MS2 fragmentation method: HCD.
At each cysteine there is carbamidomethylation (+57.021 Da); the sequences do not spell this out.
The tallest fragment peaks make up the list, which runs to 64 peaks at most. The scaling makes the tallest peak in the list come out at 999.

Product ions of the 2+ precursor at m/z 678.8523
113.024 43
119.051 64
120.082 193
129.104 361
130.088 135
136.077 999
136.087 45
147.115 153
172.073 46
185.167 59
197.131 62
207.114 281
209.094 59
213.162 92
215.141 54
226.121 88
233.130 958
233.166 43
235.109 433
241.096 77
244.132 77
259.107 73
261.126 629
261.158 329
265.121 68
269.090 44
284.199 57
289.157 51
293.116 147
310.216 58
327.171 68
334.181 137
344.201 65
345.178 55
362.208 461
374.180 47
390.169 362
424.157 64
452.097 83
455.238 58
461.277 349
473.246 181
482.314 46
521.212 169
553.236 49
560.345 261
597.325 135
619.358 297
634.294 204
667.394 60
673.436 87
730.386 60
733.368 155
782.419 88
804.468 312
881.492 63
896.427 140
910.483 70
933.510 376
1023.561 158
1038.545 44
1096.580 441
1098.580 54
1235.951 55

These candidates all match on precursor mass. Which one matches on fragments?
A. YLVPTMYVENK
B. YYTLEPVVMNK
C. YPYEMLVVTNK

C = YPYEMLVVTNK. Match counts for b and y ions: 3 for A, 4 for B and 13 for C.

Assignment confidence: very high, 99%
Fragment ions:
y1-H2O 129.104
y1-NH3 130.088
imm Y 136.077
y1 147.115
int(LV-CO) 185.167
int(LV) 213.162
a2 233.130
y2-NH3 244.132
b2 261.126
y2 261.158
int(YE-CO) 265.121
int(YE) 293.116
y3-H2O 344.201
y3-NH3 345.178
y3 362.208
int(EML) 374.180
int(PYE) 390.169
int(YEM) 424.157
y4 461.277
int(EMLV) 473.246
int(PYEM) 521.212
b4 553.236
y5 560.345
y10^2 597.325
int(PYEML) 634.294
y6 673.436
int(PYEMLV) 733.368
y7 804.468
b7 896.427
y8 933.510
y9 1096.580